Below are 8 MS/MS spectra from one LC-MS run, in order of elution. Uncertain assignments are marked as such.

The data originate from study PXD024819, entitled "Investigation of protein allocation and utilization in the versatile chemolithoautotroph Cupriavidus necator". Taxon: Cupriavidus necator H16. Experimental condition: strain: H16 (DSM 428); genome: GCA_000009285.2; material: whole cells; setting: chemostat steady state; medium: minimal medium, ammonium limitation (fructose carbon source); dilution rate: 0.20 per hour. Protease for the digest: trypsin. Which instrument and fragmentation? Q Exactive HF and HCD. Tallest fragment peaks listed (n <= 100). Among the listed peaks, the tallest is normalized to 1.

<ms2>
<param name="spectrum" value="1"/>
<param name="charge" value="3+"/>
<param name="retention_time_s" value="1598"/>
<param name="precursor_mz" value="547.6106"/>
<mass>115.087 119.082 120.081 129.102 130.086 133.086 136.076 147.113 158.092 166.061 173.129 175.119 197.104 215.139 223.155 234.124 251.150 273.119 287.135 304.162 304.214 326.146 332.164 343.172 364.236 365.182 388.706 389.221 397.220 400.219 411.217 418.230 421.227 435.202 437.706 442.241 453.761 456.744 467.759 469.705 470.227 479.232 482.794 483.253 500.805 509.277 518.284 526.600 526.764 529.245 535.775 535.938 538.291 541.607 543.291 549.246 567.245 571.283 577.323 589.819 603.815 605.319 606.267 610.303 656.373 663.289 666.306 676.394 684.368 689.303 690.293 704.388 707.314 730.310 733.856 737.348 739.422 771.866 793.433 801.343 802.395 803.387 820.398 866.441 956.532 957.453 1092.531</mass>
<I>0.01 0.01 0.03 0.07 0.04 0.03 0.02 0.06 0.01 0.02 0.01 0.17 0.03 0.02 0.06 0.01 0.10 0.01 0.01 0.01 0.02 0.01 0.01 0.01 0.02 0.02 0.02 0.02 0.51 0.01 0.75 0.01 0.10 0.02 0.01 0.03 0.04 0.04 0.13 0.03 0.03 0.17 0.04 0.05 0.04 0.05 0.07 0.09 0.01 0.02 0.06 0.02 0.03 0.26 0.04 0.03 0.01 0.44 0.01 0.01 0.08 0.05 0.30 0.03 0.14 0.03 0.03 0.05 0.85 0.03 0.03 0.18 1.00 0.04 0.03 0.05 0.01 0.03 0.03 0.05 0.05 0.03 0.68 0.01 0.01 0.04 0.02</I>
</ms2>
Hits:
  GREVELHLTGNMER: 99%
Mods: none | Molecular formula: C67H113N23O23S | Measured neutral mass: 1639.810 Da
Peaks accounted for:
y1-NH3 158.092
y1 175.119
b2-NH3 197.104
int. LT 215.139
int. LH-CO 223.155
int. LH 251.150
int. TGN 273.119
y2-NH3 287.135
y2 304.162
b3-NH3 326.146
b3 343.172
int. LHL 364.236
b7++ 411.217
y3 435.202
b4 442.241
b8++ 467.759
y8-H2O++ 470.227
y8++ 479.232
b9-H2O++ 509.277
b9++ 518.284
y9-H2O++ 526.764
y9++ 535.775
prec-H2O+++ 541.607
a5 543.291
y4 549.246
b5 571.283
b11++ 603.815
y5 606.267
a6 656.373
b6 684.368
y6-H2O 689.303
y6-NH3 690.293
y6 707.314
b13++ 733.856
y7-H2O 802.395
y7 820.398
y8 957.453

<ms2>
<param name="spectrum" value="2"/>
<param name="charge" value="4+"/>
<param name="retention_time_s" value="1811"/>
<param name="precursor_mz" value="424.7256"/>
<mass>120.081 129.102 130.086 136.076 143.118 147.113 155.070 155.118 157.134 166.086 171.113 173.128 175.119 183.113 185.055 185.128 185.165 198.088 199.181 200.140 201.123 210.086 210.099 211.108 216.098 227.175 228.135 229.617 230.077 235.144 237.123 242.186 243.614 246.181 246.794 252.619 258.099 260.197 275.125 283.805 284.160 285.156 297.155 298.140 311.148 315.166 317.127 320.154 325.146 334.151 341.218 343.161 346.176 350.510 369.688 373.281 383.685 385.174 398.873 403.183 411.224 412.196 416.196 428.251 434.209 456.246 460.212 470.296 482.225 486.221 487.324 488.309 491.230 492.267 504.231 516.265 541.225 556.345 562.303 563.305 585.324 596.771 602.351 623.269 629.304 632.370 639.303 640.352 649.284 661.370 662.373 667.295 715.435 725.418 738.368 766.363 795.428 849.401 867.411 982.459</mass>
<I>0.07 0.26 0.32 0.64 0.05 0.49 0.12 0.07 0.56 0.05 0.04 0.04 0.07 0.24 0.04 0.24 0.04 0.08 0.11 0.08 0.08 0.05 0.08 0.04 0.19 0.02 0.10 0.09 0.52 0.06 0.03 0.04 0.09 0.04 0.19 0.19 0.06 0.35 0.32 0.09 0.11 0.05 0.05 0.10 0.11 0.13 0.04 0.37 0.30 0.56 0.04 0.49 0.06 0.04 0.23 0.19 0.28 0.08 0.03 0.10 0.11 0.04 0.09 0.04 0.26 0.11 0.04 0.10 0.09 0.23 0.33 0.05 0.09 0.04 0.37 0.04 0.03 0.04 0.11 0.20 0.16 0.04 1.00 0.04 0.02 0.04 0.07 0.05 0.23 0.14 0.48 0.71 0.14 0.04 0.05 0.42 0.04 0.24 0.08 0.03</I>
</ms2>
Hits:
  HHQTYVTNLN[Deamidated]NLIK: 70%
  HHQTYVTNLNN[Deamidated]LIK: 25%
The peaks do not settle the modification site.
Measured neutral mass: 1694.873 Da
Peaks accounted for under the best match:
y1-H2O 129.102
y1-NH3 130.086
Y immonium 136.076
y1 147.113
int. VT-CO 173.128
int. VT-H2O 183.113
int. TN-H2O 198.088
int. LI-CO 199.181
int. NL-CO 200.140
int. VT 201.123
int. TN 216.098
int. LI 227.175
int. NL 228.135
int. N[Deamidated]N 230.077
y2-H2O 242.186
b4-H2O++ 243.614
b4++ 252.619
y2 260.197
b2 275.125
int. VTN-H2O 297.155
int. VTN 315.166
b5-H2O++ 325.146
b5++ 334.151
int. NLI 341.218
int. NLN[Deamidated] 343.161
y3 373.281
b6++ 383.685
b3-H2O 385.174
b3 403.183
int. VTNL 428.251
b7++ 434.209
int. LN[Deamidated]NL 456.246
y4-NH3 470.296
b8-H2O++ 482.225
b4-H2O 486.221
y4 487.324
b8++ 491.230
b4 504.231
y5-NH3 585.324
b10-NH3++ 596.771
y5 602.351
a5 639.303
b5-H2O 649.284
b5 667.295
y6 715.435
a6 738.368
b6 766.363
b7-H2O 849.401
b7 867.411

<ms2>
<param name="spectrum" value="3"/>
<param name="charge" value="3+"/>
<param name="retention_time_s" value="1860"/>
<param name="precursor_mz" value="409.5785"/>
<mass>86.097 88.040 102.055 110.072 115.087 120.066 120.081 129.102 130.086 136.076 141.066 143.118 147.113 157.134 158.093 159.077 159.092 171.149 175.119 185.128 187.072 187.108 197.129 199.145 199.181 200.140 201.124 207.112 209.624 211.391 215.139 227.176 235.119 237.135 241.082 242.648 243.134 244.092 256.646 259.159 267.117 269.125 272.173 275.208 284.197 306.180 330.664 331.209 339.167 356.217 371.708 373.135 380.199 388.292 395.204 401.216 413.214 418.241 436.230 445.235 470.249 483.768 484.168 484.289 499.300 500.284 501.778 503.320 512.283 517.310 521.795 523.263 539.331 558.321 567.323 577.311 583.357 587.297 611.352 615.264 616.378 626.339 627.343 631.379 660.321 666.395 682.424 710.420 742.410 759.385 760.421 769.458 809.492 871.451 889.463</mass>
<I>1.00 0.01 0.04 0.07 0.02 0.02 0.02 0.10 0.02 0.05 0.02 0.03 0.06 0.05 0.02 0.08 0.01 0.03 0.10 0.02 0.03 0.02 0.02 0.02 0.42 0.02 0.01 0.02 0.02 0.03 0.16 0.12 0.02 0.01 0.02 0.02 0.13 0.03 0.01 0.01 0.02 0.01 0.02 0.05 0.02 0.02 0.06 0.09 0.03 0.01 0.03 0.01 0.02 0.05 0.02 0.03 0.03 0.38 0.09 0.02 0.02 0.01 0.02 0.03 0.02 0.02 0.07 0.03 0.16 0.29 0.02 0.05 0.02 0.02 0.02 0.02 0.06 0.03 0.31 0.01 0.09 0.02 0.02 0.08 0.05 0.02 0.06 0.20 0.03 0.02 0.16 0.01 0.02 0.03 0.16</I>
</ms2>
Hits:
  [Delta:H(2)C(2)]-TREVVVVSGVR: 50%
Measured neutral mass: 1225.714 Da
Peaks accounted for:
E immonium 102.055
y1-NH3 158.093
y1 175.119
b3++ 207.112
y4++ 209.624
b4++ 256.646
y5++ 259.159
b5++ 306.180
y3 331.209
b3-H2O 395.204
y4-NH3 401.216
b3 413.214
y4 418.241
a4 484.289
y5-H2O 499.300
y5-NH3 500.284
b4 512.283
y5 517.310
a5 583.357
b5 611.352
y6 616.378
a6 682.424
b6 710.420
b7 809.492

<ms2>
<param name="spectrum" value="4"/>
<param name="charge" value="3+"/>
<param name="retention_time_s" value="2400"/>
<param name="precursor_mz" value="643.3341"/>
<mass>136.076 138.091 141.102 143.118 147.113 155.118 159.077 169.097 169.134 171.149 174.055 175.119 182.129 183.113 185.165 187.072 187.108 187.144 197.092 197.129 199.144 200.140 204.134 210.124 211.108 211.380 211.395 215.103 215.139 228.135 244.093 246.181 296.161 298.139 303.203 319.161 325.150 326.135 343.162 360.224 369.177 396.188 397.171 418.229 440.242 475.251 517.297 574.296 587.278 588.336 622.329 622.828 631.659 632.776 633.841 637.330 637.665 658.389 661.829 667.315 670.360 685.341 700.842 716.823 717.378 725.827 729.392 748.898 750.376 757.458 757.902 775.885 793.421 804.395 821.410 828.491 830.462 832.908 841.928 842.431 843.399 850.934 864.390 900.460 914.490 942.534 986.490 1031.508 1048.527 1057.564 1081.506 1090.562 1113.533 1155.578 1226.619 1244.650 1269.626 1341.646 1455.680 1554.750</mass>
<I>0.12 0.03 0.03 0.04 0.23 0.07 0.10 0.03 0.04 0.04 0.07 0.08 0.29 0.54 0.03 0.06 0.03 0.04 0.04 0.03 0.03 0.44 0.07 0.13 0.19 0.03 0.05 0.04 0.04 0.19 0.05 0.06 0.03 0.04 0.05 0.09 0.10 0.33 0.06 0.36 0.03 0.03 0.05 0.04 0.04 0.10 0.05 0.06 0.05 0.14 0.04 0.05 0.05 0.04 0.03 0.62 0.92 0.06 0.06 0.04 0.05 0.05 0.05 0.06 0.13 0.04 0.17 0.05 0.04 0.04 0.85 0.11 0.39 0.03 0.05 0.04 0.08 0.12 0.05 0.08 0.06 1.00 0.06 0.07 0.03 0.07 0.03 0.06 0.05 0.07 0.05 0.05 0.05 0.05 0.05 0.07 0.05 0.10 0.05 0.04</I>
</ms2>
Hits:
  QVDAGGRPVW[Dioxidation]LEIDGGVK: 90%
Mods: dioxidation on W10 | Molecular formula: C84H134N24O28 | Measured neutral mass: 1926.980 Da
Peaks accounted for:
y1 147.113
int. DA-CO 159.077
int. PV-CO 169.134
int. DA 187.072
int. VD-CO 187.108
int. PV 197.129
a2 200.140
b2-H2O 210.124
b2-NH3 211.108
int. VD 215.103
b2 228.135
int. DAG 244.093
y2 246.181
y3 303.203
b3-H2O 325.150
b3-NH3 326.135
b3 343.162
y4 360.224
b4-H2O 396.188
b4-NH3 397.171
y5 475.251
y6 588.336
y11++ 622.828
prec-H2O+++ 637.330
prec-NH3+++ 637.665
b12-H2O++ 661.829
b7-NH3 667.315
y7 717.378
y13++ 729.392
y14-H2O++ 748.898
y14++ 757.902
b14-H2O++ 775.885
y15++ 793.421
b15-H2O++ 804.395
y8 830.462
b16-H2O++ 832.908
y16-H2O++ 841.928
y16-H2O++ isotope 842.431
y16++ 850.934
y17++ 900.460
y9-NH3 1031.508
y9 1048.527
b10-NH3 1081.506
y11 1244.650

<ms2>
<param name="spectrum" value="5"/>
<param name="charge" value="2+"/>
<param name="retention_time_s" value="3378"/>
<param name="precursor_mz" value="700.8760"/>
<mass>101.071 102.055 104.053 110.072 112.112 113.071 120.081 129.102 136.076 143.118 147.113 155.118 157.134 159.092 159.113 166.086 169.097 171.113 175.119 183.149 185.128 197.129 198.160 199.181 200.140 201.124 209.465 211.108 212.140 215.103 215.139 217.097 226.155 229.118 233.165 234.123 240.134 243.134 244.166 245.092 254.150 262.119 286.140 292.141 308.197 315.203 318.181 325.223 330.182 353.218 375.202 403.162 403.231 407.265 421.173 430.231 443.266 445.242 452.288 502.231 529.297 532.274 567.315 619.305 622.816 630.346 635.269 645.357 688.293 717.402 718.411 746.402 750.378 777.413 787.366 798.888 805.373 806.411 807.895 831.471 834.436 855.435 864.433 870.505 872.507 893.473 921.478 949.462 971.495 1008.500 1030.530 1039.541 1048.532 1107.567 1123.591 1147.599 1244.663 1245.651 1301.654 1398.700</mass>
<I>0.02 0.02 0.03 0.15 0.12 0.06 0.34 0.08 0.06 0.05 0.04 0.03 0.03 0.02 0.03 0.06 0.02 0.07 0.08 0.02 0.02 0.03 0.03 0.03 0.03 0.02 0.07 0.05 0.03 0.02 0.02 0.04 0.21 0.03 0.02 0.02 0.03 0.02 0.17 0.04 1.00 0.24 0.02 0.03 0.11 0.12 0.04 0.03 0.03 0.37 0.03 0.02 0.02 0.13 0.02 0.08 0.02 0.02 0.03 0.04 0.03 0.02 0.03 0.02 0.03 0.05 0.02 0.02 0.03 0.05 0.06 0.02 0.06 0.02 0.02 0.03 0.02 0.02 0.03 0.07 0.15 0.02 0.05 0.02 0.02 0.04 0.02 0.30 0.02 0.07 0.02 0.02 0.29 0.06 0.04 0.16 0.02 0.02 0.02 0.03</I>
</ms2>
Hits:
  [Delta:H(2)C(2)]-INVVDGFTVDAPK: 90%
Mods: an acetaldehyde adduct on the N-terminus | Measured neutral mass: 1399.737 Da
Peaks accounted for:
a1 112.112
F immonium 120.081
y1-H2O 129.102
y1 147.113
int. AP 169.097
int. TV 201.124
int. VD 215.103
a2 226.155
y2 244.166
b2 254.150
int. VDA 286.140
y3 315.203
a3 325.223
b3 353.218
int. DGFT 421.173
y4 430.231
b4 452.288
y5 529.297
b5 567.315
y12-NH3++ 622.816
y6 630.346
y7 777.413
y8 834.436
y9 949.462
y10-H2O 1030.530
y10 1048.532
y11 1147.599

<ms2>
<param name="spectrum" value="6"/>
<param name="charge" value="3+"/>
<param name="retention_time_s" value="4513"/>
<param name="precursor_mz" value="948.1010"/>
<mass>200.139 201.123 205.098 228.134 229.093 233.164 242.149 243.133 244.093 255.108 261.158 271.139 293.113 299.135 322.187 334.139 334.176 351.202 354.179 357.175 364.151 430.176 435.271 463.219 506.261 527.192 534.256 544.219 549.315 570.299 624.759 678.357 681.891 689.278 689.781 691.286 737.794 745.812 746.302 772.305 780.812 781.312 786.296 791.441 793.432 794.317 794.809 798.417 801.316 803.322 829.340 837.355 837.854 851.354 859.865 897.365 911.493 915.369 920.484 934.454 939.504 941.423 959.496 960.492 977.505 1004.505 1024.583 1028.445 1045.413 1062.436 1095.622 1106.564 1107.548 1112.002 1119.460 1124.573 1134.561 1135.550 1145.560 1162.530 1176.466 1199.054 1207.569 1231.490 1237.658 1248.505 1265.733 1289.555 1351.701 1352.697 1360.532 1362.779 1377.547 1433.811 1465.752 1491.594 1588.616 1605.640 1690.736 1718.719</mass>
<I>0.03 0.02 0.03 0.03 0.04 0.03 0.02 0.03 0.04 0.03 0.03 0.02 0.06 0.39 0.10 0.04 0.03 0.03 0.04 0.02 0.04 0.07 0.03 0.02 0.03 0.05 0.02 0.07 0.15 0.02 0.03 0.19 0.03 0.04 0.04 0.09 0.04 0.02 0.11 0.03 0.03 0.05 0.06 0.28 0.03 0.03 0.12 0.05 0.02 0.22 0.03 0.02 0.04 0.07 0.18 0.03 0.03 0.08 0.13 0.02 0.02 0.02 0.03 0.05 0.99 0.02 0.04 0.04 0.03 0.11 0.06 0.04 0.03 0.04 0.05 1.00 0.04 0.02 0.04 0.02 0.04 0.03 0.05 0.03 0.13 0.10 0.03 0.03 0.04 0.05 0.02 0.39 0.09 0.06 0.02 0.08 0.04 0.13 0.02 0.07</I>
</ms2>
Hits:
  [Delta:H(2)C(2)]-TGNMNFSHFGEENNLFGELENLFR: 75%
Measured neutral mass: 2841.281 Da
Peaks accounted for:
int. NL-CO 200.139
int. FG 205.098
int. NL 228.134
int. NN 229.093
int. LF-CO 233.164
int. EL 243.133
int. EN 244.093
int. LF 261.158
a3 271.139
b3 299.135
y2 322.187
int. FGE 334.139
int. LEN 357.175
b4 430.176
y3 435.271
b5-NH3 527.192
b5 544.219
y4 549.315
b11++ 624.759
y5 678.357
b12++ 689.278
b12++ isotope 689.781
b6 691.286
b13-NH3++ 737.794
b13++ 746.302
y6 791.441
b14-H2O++ 794.317
b14-NH3++ 794.809
b14++ 803.322
b15-NH3++ 851.354
b15++ 859.865
b8-H2O 897.365
y7 920.484
y8-H2O 959.496
y8 977.505
b9-NH3 1045.413
y9-H2O 1106.564
y9-NH3 1107.548
b10 1119.460
y9 1124.573
b11-NH3 1231.490
y10 1237.658
b11 1248.505
y11 1351.701
y11 isotope 1352.697
b12-NH3 1360.532
b12 1377.547
y12 1465.752
b13 1491.594
b14-NH3 1588.616
b14 1605.640
a15 1690.736
b15 1718.719

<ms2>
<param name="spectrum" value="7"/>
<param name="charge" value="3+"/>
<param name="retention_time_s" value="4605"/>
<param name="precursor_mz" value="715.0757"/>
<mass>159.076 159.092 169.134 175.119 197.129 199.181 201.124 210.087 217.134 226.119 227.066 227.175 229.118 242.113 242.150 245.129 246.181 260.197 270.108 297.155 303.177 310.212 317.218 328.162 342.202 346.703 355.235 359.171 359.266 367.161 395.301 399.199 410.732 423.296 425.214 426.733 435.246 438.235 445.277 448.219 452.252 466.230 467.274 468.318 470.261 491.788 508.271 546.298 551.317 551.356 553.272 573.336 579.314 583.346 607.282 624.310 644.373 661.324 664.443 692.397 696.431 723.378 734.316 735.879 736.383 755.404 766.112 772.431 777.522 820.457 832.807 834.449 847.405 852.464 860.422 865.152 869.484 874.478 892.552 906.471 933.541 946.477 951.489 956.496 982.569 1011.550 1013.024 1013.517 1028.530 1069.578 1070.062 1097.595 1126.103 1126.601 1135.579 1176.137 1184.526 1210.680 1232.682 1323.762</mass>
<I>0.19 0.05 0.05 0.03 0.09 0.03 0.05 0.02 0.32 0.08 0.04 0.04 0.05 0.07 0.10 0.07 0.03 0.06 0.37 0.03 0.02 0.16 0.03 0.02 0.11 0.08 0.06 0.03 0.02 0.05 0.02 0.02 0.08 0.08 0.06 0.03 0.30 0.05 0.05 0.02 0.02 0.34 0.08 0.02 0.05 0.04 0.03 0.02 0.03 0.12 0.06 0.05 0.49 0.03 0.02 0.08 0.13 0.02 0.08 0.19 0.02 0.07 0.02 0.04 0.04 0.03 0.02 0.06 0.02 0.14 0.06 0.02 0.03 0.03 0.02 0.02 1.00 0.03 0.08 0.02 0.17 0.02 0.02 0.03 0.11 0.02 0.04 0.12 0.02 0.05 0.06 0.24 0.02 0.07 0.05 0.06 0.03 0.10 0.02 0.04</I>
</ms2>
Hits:
  [Delta:H(2)C(2)]-DQPVILQLLDLPQAQQAVK: 90%
Mods: an acetaldehyde adduct on the N-terminus | Measured neutral mass: 2142.205 Da
Peaks accounted for:
int. PV-CO 169.134
int. PV 197.129
int. IL-CO 199.181
int. LD-CO 201.124
int. QP 226.119
int. IL 227.175
int. LD 229.118
a2 242.113
int. LQ 242.150
y2 246.181
b2 270.108
int. PQA 297.155
int. PVI 310.212
y3 317.218
int. QAQ 328.162
int. LLD 342.202
int. ILQ 355.235
b3 367.161
int. AQQA 399.199
int. PVIL 423.296
int. PQAQ 425.214
y8-NH3++ 426.733
y8++ 435.246
a4 438.235
y4 445.277
b4-H2O 448.219
b4 466.230
int. ILQL 468.318
int. QLLD 470.261
y9++ 491.788
a5 551.317
int. PVILQ 551.356
int. PQAQQ 553.272
y5 573.336
b5 579.314
int. PQAQQA 624.310
y6 644.373
int. PVILQL 664.443
b6 692.397
y7-NH3 755.404
y7 772.431
b7 820.457
y8-NH3 852.464
y8 869.484
b8 933.541
y9 982.569
y10 1097.595
y11 1210.680
y12 1323.762

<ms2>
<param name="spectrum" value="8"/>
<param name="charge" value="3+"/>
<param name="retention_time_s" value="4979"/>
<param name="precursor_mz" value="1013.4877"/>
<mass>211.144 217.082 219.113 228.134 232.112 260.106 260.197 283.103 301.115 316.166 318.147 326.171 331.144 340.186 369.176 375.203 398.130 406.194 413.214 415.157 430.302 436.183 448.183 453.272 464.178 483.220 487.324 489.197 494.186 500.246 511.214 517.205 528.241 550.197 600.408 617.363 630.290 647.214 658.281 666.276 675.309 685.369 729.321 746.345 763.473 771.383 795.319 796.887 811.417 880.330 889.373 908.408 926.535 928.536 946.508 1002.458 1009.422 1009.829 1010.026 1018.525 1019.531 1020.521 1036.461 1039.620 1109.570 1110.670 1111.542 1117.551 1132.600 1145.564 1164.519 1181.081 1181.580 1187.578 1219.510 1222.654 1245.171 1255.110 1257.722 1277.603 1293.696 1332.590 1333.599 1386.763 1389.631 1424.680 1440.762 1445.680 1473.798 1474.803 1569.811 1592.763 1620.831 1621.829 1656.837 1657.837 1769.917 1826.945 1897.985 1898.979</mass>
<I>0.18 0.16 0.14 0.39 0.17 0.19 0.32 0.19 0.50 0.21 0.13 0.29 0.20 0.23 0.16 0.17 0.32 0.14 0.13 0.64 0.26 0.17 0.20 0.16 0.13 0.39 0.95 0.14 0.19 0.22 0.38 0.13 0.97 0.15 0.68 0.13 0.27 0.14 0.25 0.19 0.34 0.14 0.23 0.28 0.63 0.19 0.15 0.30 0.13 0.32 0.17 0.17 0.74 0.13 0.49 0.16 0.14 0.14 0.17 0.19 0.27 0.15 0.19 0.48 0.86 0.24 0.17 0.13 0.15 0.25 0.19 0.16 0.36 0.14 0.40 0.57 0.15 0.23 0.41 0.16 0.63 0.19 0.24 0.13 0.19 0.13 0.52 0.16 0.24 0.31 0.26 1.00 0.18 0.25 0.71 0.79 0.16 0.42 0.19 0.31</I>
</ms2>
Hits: unknown
Measured neutral mass: 3037.441 Da